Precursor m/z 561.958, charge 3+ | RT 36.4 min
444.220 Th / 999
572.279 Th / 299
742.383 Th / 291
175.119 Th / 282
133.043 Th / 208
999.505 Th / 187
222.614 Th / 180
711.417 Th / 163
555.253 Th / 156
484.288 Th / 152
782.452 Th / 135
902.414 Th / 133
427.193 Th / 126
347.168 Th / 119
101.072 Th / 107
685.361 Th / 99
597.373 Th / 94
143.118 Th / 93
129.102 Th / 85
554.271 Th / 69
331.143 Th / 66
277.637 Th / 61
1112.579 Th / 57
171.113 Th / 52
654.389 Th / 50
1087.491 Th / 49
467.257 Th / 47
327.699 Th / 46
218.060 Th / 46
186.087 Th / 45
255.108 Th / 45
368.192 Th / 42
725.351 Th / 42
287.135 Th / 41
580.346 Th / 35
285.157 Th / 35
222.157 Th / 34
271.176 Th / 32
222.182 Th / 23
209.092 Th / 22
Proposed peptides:
* KAANVLGGAC(cam)GLQPGDR (99%)
Theoretical neutral mass: 1682.8522 Da | Explained intensity: 95% | Backbone bonds with an ion: 12 of 16 | From protein: Acyl-coenzyme A synthetase ACSM5, mitochondrial (ACSM5, Q6NUN0) | Residues: 101-117 | Protein's organism: Homo sapiens | Measured neutral mass: 1682.852 Da | Residues whose order the peaks leave open: K1-A3, N4-V5, G15-D16
Peaks accounted for:
101.072,imm. Q
133.043,imm. C(cam)
143.118,int LG-CO
171.113,int LG
175.119,y1
186.087,int AN
218.060,int C(cam)G
222.614,y4++
271.176,b3
277.637,y5-H2O++
285.157,int ANV
327.699,b7++
331.143,int C(cam)GL
347.168,y3
368.192,b4-NH3
427.193,y4-NH3
444.220,y4
467.257,b5-NH3
484.288,b5
554.271,y5-H2O
555.253,y5-NH3
572.279,y5
580.346,b6-NH3
597.373,b6
654.389,b7
685.361,y6
711.417,b8
725.351,y7-NH3
742.383,y7
782.452,b9
902.414,y8
999.505,b11
1087.491,y11
1112.579,b12

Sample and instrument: Sample origin: Homo sapiens. Recorded for this sample: material: liver tissue; method: LC-MS/MS, Q Exactive HF. The peptides result from digestion with trypsin. The data were collected using HCD fragmentation.